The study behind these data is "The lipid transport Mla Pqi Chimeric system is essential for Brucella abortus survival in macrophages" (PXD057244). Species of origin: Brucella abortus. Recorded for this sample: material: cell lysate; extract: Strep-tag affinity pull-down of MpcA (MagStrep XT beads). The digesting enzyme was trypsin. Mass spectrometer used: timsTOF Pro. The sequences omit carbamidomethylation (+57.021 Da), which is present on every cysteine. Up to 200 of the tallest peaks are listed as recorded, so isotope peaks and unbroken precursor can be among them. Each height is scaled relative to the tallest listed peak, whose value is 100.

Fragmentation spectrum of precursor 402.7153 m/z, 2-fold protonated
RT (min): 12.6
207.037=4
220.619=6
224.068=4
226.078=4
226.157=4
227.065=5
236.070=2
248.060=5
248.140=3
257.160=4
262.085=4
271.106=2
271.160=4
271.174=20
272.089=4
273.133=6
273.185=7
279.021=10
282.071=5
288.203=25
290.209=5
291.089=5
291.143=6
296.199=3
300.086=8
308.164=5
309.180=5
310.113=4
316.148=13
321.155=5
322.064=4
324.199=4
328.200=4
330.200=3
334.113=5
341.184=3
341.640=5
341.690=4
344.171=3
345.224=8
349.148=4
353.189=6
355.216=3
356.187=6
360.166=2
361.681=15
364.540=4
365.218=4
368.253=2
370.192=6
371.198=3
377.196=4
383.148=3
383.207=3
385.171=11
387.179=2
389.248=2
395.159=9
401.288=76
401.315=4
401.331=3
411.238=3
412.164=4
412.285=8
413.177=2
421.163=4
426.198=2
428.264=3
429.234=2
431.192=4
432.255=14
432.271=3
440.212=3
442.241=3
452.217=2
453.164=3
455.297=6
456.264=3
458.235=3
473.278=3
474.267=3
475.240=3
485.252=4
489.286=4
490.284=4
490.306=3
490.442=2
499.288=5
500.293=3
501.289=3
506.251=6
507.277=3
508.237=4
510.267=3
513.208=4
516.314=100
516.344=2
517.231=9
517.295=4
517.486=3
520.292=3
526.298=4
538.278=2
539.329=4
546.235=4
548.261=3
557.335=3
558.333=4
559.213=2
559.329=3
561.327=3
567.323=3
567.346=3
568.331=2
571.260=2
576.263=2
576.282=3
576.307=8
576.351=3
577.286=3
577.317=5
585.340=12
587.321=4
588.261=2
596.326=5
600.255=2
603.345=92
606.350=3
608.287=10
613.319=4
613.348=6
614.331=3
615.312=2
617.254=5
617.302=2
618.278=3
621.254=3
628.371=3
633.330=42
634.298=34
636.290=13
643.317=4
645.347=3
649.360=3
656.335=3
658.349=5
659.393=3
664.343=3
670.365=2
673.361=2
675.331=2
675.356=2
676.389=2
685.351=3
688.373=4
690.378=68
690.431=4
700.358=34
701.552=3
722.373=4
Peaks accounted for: 271.106 b3-H2O | 271.174 y2-NH3 | 272.089 b3-NH3 | 288.203 y2 | 316.148 internal SDI | 429.234 internal SDII | 499.288 y4-NH3 | 500.293 y4-NH3 13C | 516.314 y4 | 585.340 y5-H2O | 603.345 y5 | 690.378 y6
Suggested sequence: NSSDIIR [98%]
Precursor error: +2.9 ppm
Explained intensity: 31%
Cleavages seen: 4 of 6
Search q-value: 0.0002
Protein: Outer membrane protein assembly factor BamA (bamA, Q57CY5)
Protein positions: 659-665
Protein's organism: Brucella abortus
Residues whose order the peaks leave open: D4-I5, I6-R7